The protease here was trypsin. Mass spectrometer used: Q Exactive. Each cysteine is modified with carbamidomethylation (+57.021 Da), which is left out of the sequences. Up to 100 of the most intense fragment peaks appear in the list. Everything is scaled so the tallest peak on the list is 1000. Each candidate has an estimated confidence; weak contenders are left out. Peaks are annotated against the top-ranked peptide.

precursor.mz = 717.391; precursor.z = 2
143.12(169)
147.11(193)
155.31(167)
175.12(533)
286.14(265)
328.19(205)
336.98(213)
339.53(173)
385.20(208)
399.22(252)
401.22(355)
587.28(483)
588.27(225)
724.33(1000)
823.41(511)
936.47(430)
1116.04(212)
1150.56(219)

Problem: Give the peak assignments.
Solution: [(175.12, "y1+"), (401.22, "y3+"), (587.28, "y5+"), (724.33, "y6+"), (823.41, "y7+"), (936.47, "y8+"), (399.22, "b4+"), (143.12, "a2+"), (286.14, "internal GLD"), (328.19, "internal LDV")]

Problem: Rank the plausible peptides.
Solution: LGLDVLVHGEPER, very strong

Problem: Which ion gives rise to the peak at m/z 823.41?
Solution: m/z 823.41 is labelled y7+, which refers to the last 7 residues (VHGEPER), charge 1+.

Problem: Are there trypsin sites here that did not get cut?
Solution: There are none.